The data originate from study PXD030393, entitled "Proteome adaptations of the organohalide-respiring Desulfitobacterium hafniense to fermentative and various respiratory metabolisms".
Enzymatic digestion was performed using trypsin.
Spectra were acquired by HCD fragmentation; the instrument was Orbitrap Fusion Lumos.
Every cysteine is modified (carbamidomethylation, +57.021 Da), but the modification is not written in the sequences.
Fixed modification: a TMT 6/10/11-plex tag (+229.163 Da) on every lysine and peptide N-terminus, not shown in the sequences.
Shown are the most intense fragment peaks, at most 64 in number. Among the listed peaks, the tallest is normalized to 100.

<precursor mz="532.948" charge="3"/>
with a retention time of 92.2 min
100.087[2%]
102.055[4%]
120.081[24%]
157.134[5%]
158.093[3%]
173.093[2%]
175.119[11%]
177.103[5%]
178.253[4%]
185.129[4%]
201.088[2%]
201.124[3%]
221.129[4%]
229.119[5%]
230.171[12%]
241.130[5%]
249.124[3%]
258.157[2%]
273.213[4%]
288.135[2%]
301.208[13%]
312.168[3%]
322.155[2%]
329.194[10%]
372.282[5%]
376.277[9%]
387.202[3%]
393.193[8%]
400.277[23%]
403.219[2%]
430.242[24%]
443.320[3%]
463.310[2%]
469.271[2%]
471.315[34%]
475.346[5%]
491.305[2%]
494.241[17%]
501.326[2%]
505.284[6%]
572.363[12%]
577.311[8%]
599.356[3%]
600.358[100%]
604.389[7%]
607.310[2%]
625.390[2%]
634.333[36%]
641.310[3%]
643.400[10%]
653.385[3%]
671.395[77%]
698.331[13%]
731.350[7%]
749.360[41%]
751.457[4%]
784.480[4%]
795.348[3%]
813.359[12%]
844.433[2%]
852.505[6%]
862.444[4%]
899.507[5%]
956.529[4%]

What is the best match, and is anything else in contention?
AVAEALN(deam)GFTAM(ox)R, probability 0.99

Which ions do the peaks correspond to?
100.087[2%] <?>
102.055[4%] <immonium E>
120.081[24%] <immonium F>
157.134[5%] <int(AL-CO)>
158.093[3%] <y1-NH3>
173.093[2%] <int(TA)>
175.119[11%] <y1>
177.103[5%] <?>
178.253[4%] <?>
185.129[4%] <int(AL)>
201.088[2%] <int(AE)>
201.124[3%] <int(LN(deam)-CO)>
221.129[4%] <int(FT-CO)>
229.119[5%] <int(LN(deam))>
230.171[12%] <intact tag>
241.130[5%] <?>
249.124[3%] <int(FT)>
258.157[2%] <y2-CH4SO>
273.213[4%] <a1>
288.135[2%] <?>
301.208[13%] <b1>
312.168[3%] <?>
322.155[2%] <y2>
329.194[10%] <y3-CH4SO>
372.282[5%] <a2>
376.277[9%] <?>
387.202[3%] <?>
393.193[8%] <y3>
400.277[23%] <b2>
403.219[2%] <?>
430.242[24%] <y4-CH4SO>
443.320[3%] <a3>
463.310[2%] <?>
469.271[2%] <?>
471.315[34%] <b3>
475.346[5%] <?>
491.305[2%] <?>
494.241[17%] <y4>
501.326[2%] <?>
505.284[6%] <?>
572.363[12%] <a4>
577.311[8%] <y5-CH4SO>
599.356[3%] <?>
600.358[100%] <b4>
604.389[7%] <?>
607.310[2%] <?>
625.390[2%] <?>
634.333[36%] <y6-CH4SO>
641.310[3%] <y5>
643.400[10%] <a5>
653.385[3%] <b5-H2O>
671.395[77%] <b5>
698.331[13%] <y6>
731.350[7%] <?>
749.360[41%] <y7-CH4SO>
751.457[4%] <?>
784.480[4%] <b6>
795.348[3%] <y7-H2O>
813.359[12%] <y7>
844.433[2%] <?>
852.505[6%] <?>
862.444[4%] <y8-CH4SO>
899.507[5%] <b7>
956.529[4%] <b8>

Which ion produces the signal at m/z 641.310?
The ion at m/z 641.310 is y5, corresponding to the last 5 residues (FTAMR), charge 1+.